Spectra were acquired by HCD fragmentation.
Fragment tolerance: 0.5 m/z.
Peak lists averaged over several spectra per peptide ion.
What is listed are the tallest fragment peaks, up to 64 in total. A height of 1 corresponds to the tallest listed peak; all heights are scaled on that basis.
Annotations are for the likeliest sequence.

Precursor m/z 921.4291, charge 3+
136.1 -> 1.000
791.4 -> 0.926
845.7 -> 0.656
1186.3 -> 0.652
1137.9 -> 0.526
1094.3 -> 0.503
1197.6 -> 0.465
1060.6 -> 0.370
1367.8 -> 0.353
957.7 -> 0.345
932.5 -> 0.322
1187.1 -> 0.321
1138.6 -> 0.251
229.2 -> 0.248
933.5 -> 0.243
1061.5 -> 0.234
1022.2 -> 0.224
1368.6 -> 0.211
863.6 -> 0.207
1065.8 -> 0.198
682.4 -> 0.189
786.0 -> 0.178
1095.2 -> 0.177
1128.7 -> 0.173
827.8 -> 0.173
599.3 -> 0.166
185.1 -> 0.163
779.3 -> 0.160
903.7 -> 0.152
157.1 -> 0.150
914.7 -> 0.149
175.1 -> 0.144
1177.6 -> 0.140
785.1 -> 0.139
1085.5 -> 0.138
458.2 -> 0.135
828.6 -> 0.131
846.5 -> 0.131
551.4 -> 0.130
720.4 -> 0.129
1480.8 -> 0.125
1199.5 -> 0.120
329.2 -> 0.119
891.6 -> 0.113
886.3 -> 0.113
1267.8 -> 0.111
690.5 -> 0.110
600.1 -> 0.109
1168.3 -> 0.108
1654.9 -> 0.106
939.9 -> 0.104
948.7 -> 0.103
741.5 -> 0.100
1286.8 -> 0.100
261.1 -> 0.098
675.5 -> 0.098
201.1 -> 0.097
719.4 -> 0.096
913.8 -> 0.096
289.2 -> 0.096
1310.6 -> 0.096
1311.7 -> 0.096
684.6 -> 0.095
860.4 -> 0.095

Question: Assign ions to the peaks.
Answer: y1 +R 175.1 | y2 +N 289.2 | y4 +YV 551.4 | y5 +M 682.4 | y7 +SY 932.5 | y8 +Q 1060.6 | y9 +H 1197.6 | y9²⁺ 599.3 | y10 +I 1310.6 | y11 +G 1367.8 | y11²⁺ 684.6 | y12 +L 1480.8 | y14 +SS 1654.9 | y14²⁺ 827.8 | y15²⁺ +A 863.6 | y16²⁺ +T 913.8 | y17²⁺ +S 957.7 | y18²⁺ +E 1022.2 | y19²⁺ +S 1065.8 | y20²⁺ +G 1094.3 | y21²⁺ +S 1137.9 | y22²⁺ +P 1186.3 | y22³⁺ 791.4 | y23²⁺ +Y 1267.8 | y23³⁺ 845.7 | b2 +LD 229.2 | b7 720.4 | y17-H2O²⁺ 948.7 | y21-H2O²⁺ 1128.7 | a2 201.1 | Imm-Y 136.1 | y7 M+1 933.5 | y8 M+1 1061.5 | y10 M+1 1311.7 | y11 M+1 1368.6

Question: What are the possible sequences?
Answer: LDYPSGSESTASSLGIHQSYMYVNR (near certain, 99%)

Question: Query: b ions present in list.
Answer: b2 and b7.

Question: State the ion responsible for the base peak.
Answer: The peak at m/z 136.1 is the ion Imm-Y, which here means the immonium ion of tyrosine.

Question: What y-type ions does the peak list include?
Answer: y1, y2, y4, y5, y7, y8, y9, y10, y11, y12, y14, y15, y16, y17, y18, y19, y20, y21, y22 and y23.